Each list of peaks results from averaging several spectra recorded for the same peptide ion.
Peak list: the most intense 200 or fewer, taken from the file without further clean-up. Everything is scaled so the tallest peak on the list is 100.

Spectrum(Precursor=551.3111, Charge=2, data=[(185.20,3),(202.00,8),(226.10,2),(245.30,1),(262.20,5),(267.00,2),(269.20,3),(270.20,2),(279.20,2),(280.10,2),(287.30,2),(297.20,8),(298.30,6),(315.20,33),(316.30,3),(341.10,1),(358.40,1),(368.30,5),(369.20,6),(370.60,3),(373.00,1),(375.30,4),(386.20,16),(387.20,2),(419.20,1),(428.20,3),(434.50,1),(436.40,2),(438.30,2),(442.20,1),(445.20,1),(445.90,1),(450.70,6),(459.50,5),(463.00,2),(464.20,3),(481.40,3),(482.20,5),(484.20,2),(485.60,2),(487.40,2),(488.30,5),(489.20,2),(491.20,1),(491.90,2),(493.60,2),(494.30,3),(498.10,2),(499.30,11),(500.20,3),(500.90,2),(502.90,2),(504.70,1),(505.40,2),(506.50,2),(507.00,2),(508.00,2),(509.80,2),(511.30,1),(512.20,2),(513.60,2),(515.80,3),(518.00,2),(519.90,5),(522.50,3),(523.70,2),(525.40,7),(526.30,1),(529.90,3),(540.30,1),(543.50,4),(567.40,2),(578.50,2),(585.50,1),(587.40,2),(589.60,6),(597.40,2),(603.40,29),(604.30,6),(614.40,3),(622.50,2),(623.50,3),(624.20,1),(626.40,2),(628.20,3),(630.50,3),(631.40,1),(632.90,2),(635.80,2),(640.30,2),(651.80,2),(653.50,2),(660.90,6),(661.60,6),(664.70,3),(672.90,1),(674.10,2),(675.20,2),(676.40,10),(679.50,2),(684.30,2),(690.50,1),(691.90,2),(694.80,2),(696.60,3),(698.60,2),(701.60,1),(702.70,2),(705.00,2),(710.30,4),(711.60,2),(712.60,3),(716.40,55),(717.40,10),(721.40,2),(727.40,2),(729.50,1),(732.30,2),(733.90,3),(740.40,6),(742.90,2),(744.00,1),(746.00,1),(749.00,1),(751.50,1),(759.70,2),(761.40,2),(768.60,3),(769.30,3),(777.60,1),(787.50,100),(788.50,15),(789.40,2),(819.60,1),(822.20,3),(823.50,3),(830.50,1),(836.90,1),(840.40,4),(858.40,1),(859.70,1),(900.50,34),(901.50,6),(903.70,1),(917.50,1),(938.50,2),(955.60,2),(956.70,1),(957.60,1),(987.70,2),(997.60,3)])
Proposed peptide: NSLAIDIIDK - 0.99
Modified residues: none; Molecular formula: C48H84N12O17; Intensity explained: 56%; Cleavages seen: 8 of 9; Organism: Schizosaccharomyces pombe; Order taken from the database: N1-S2
Ion assignments:
m/z 202.00: b2
m/z 262.20: y2
m/z 297.20: b3-H2O
m/z 315.20: b3
m/z 369.20: b4-NH3
m/z 375.30: y3
m/z 386.20: b4
m/z 387.20: b4 M+1
m/z 488.30: y4
m/z 489.20: y4 M+1
m/z 499.30: b5
m/z 500.20: b5 M+1
m/z 603.40: y5
m/z 604.30: y5 M+1
m/z 614.40: b6
m/z 716.40: y6
m/z 717.40: y6 M+1
m/z 787.50: y7
m/z 788.50: y7 M+1
m/z 823.50: b8-NH3
m/z 840.40: b8
m/z 900.50: y8
m/z 901.50: y8 M+1
m/z 955.60: b9
m/z 956.70: b9 M+1

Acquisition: Sample from Schizosaccharomyces pombe. For these spectra the fragmentation method was CID. Fragments were measured at unit resolution, so match them within 0.5 m/z.